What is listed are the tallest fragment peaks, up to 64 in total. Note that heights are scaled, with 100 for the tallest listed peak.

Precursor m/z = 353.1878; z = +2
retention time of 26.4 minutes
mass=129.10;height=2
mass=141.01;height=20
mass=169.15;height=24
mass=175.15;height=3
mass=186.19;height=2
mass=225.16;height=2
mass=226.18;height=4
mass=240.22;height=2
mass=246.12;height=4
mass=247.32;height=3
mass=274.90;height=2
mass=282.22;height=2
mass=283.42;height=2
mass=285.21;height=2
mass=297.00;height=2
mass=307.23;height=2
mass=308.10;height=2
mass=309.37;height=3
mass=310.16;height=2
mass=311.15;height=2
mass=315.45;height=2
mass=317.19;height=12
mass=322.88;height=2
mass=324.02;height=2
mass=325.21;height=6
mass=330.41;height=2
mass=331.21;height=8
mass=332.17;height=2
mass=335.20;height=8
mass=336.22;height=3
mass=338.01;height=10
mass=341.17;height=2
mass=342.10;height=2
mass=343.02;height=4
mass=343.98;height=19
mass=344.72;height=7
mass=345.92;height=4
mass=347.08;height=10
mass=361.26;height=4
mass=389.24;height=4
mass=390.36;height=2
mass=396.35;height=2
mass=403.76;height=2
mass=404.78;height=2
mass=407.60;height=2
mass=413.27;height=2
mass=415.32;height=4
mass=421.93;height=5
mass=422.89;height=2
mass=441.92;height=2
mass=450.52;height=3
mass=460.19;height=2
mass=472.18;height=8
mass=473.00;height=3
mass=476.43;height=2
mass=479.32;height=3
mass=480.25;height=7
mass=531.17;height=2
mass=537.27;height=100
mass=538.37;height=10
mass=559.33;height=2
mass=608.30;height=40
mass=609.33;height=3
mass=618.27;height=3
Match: PAGYAAR
Reliability: 0.99
Formula: C31H48N10O9
Monoisotopic mass: 704.3606 Da
Precursor mass error: +0.7 ppm
Share of listed intensity explained: 61%
Taxon: Staphylococcus aureus
Measured neutral mass: 704.361 Da
Order taken from the database: none
Peak annotations: 175.15 [y1] | 246.12 [y2] | 317.19 [y3] | 480.25 [y4] | 537.27 [y5] | 608.30 [y6] | 169.15 [b2] | 226.18 [b3] | 389.24 [b4] | 531.17 [b6] | 141.01 [a2] | 343.98 [parent-H2O++] | 538.37 [y5 iso1] | 609.33 [y6 iso1]

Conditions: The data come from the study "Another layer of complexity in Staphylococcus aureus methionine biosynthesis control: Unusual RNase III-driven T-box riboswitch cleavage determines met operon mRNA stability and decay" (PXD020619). Organism(s): Staphylococcus aureus subsp. aureus str. Newman. Sample details: strain: Newman; material: cells; medium: chemically defined medium without methionine; treatment: methionine addition after methionine deprivation; dose: 10 mM methionine; time: 240 min after methionine addition; method: Orbitrap Elite, label-free. enzyme=trypsin. Dissociation method: CID. Fragment tolerance: 0.5 m/z.